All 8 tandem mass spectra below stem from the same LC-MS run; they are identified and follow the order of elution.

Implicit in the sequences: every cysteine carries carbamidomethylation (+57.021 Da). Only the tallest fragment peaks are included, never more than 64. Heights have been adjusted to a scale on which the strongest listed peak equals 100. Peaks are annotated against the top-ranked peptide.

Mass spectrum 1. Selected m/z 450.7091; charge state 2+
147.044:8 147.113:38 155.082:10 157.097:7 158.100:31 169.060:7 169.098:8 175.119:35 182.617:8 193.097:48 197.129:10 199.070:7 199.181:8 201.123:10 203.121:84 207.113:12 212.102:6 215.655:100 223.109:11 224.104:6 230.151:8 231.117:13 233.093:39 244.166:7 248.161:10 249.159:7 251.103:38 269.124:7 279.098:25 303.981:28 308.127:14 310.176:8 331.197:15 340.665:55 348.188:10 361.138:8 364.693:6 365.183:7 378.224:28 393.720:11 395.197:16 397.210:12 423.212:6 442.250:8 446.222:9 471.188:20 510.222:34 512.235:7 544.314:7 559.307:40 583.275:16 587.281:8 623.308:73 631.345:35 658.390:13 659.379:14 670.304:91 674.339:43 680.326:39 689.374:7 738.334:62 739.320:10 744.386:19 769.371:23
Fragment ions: y1 147.113; y2 310.176; y3 397.210; y4 512.235; y5 583.275; y6 670.304; y7 769.371; b2 231.117; a2 203.121; internal SADS 361.138
Match: MVSADSYK (high)
Monoisotopic mass: 899.4059 Da
Error: -2.5 ppm
Precursor neutral mass: 899.404 Da
Likely co-fragmented peptide: YDIDM(+15.99)TK, 2+, precursor 451.20. Ions: y2 248.161; b2 279.098; y3 395.197; y4 510.222; y5 623.308; y6 738.334

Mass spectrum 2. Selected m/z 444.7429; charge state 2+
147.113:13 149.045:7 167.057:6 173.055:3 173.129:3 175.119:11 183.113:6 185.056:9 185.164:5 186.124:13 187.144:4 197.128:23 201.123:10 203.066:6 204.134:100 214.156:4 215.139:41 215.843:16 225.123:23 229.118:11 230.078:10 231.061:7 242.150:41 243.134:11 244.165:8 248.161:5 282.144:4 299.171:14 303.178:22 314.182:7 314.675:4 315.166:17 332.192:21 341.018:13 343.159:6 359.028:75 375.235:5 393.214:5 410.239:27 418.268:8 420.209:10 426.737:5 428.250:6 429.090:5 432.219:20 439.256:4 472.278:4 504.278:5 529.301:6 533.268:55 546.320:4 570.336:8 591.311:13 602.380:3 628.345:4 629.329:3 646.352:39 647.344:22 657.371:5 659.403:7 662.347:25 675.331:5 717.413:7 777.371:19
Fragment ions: y1 175.119; y2 303.178; y3 432.219; y4 533.268; y5 646.352; b2 243.134; y5-H2O 628.345; y5-NH3 629.329; y5-H2O++ 314.675; y5-NH3++ 315.166; b2-H2O 225.123; b4-H2O 439.256; a2 215.139
Match: ELLTEQR (fairly high)
Monoisotopic mass: 887.4712 Da
Error: +0.0 ppm
Precursor neutral mass: 887.471 Da

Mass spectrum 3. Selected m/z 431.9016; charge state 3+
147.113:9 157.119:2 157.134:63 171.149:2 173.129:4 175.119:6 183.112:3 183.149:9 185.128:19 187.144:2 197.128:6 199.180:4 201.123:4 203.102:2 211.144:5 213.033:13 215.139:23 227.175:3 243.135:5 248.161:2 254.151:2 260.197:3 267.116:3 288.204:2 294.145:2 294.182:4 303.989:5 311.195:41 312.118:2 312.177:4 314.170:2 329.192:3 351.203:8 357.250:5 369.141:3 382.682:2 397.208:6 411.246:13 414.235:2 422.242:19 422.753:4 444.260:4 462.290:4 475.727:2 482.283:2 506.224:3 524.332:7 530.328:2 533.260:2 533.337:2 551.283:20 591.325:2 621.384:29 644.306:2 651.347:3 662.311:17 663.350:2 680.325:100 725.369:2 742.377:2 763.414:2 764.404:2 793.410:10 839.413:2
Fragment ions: y1 175.119; y4 482.283; y7 725.369; y8 839.413; b2 227.175; y9-H2O++ 475.727; b11-H2O++ 551.283; a2 199.180
Match: LLVENGADVHAR (fairly high)
Monoisotopic mass: 1292.6837 Da
Error: -0.6 ppm
Precursor neutral mass: 1292.683 Da

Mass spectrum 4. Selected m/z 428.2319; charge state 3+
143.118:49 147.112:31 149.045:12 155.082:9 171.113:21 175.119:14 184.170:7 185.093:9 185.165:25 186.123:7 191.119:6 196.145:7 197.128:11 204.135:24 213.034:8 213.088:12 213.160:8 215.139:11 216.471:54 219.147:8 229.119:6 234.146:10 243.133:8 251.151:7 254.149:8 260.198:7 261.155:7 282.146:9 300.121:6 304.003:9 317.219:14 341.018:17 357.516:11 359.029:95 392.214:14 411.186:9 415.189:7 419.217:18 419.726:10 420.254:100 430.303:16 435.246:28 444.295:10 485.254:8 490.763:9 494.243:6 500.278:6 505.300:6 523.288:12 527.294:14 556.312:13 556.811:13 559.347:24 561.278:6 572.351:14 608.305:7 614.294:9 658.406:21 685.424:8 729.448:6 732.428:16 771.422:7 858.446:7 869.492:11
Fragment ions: y1 147.112; y2 261.155; y4 561.278; y7 858.446; y9+++ 357.516; b2 213.160; a2 185.165
Match: VLPDSPLYHNK (fairly high)
Monoisotopic mass: 1281.6717 Da
Error: +1.7 ppm
Precursor neutral mass: 1281.674 Da

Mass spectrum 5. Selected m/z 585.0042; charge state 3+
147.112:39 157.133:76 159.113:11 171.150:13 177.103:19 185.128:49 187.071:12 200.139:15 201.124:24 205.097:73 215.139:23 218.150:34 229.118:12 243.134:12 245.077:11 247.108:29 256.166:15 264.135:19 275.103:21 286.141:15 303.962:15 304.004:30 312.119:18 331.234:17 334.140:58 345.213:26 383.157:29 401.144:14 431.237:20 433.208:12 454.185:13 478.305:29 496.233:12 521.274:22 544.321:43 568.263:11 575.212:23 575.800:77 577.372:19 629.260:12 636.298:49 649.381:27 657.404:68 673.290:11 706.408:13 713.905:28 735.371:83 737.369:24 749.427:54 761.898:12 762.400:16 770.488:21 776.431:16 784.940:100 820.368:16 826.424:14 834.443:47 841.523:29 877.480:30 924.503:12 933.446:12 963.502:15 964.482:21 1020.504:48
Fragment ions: y1 147.112; y3 345.213; y11++ 649.381; y12++ 713.905; y13++ 749.427; y14++ 784.940; b2 185.128; b3 256.166; b9 924.503; y4-NH3++ 229.118; y14-NH3++ 776.431; a2 157.133
Match: ALAAELNQLRAKEPTK (fairly high)
Monoisotopic mass: 1751.9894 Da
Error: +0.8 ppm
Precursor neutral mass: 1751.991 Da
Likely co-fragmented peptide: QYGNEVFLAK, 2+, precursor 584.80. Ions: y2 218.150; y3 331.234; y4 478.305; y5 577.372; y6 706.408; y8 877.480

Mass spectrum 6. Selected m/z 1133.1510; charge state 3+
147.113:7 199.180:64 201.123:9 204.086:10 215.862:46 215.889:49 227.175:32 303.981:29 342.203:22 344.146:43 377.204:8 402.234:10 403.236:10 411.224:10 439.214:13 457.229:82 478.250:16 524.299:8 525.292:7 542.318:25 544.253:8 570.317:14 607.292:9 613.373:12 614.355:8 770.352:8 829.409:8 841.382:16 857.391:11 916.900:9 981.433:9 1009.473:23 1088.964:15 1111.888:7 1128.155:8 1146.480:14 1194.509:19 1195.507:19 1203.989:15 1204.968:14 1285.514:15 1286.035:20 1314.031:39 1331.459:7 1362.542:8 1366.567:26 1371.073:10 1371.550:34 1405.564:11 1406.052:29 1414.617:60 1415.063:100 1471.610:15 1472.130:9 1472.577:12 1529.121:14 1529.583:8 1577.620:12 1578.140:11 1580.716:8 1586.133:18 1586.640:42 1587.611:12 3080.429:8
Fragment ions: y1 147.113; y3 377.204; y4 478.250; y5 607.292; y6 770.352; y7 857.391; y10 1194.509; y12 1366.567; y14 1580.716; y20++ 1088.964; y21++ 1146.480; y22++ 1203.989; y23++ 1285.514; y24++ 1314.031; y25++ 1371.073; y29++ 1586.133; b2 227.175; b3 342.203; b4 457.229; b5 570.317; y25-NH3++ 1362.542; y26-H2O++ 1405.564; y26-NH3++ 1406.052; y29-NH3++ 1577.620; b4-H2O 439.214; a2 199.180; a5 542.318; internal IS 201.123; internal LDD 344.146; y10 13C 1195.507; y29++ 13C 1586.640
Match: LLDDISNGYDDSEEGGHTLGDSSYSYETTEK (high)
Monoisotopic mass: 3396.4277 Da
Error: +1.0 ppm
Precursor neutral mass: 3396.431 Da

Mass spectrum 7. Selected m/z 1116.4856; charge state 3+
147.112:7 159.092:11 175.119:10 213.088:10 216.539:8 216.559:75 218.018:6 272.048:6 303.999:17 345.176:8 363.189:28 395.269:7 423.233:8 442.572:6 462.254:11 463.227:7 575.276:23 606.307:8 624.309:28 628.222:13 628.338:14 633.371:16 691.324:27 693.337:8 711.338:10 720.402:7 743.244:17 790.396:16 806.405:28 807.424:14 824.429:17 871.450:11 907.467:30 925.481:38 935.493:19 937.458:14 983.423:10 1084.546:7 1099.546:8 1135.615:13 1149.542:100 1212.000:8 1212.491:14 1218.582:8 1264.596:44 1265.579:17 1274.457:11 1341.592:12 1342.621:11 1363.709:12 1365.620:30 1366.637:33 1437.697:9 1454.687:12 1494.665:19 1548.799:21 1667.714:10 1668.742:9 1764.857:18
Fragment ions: y1 147.112; y3 363.189; y4 462.254; y6 691.324; y7 790.396; y8 937.458; y10 1149.542; y10++ 575.276; y12 1365.620; y13 1494.665; y22++ 1212.000; b7 624.309; b8 711.338; b9 824.429; b10 925.481; b15 1366.637; b18 1667.714; y3-H2O 345.176; b7-H2O 606.307; b8-H2O 693.337; b9-H2O 806.405; b10-H2O 907.467; internal PD 213.088; Imm-W 159.092
Match: ASAGHTVSITPDDGGADDWETDPDFVNDVSEK (fairly high)
Monoisotopic mass: 3346.4386 Da
Error: -1.1 ppm
Precursor neutral mass: 3346.435 Da

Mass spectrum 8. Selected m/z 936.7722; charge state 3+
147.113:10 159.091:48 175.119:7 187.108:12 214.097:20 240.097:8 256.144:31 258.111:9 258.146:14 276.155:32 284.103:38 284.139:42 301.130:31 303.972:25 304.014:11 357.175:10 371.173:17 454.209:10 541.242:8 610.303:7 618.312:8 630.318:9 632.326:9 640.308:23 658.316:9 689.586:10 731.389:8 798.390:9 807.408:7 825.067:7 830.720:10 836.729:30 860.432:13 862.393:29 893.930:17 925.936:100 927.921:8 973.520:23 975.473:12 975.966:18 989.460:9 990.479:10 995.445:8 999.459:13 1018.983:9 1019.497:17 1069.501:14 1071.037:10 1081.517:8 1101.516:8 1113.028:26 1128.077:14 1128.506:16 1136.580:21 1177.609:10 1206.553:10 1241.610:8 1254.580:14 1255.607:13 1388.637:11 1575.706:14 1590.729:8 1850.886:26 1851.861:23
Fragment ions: y1 147.113; y2 276.155; y6 618.312; y8 862.393; y9 999.459; y10 1128.506; y12 1388.637; y14 1590.729; y16 1850.886; y16++ 925.936; y17++ 975.473; y18++ 1018.983; y19++ 1069.501; y20++ 1113.028; y22++ 1254.580; y22+++ 836.729; b2 301.130; y2-H2O 258.146; b2-NH3 284.103; internal SV 187.108; internal PW-CO 256.144; internal PW 284.139; internal PWS 371.173; internal PWSTSV 658.316; Imm-W 159.091; y17++ 13C 975.966
Match: WNPWSTSVPYTTFIEHPM(+15.99)AGVDEK (high)
Monoisotopic mass: 2807.2901 Da
Error: +1.7 ppm
Precursor neutral mass: 2807.295 Da

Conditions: The biological material was derived from Bos taurus. The sample: material: hypothalamic arcuate nucleus. Proteolysis was carried out with trypsin. Which instrument and fragmentation? Q Exactive HF and HCD.